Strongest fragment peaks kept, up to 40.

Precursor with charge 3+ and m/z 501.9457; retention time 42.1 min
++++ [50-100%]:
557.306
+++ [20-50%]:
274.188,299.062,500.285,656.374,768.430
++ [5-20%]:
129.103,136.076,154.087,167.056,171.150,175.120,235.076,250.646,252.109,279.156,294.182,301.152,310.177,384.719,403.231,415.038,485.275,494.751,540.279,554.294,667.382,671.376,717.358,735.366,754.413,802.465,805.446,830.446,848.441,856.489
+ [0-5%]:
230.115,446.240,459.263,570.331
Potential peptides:
#1 LATQAYSLVGPEVR	confident, 99%
Modified residues: none; Calculated monoisotopic mass: 1502.8093 Da; Intensity explained: 57%; From protein: CXADR-like membrane protein (CLMP, Q9H6B4); Protein positions: 328-341; Protein's organism: Homo sapiens; Measured neutral mass: 1502.815 Da; Residues the ladder does not order: L1-A5
Assignments: 175.12 (y1), 274.19 (y2), 403.23 (y3), 500.29 (y4), 250.65 (y4(2+)), 557.31 (y5), 279.16 (y5(2+)), 656.37 (y6), 856.49 (y8), 485.28 (b5), 735.37 (b7), 540.28 (y5-NH3), 717.36 (b7-H2O), 830.45 (b8-H2O), 230.12 (internal-TQ), 301.15 (internal-ATQ), 136.08 (imm(Y))

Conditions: The sample was taken from Homo sapiens. Which fragmentation method? HCD.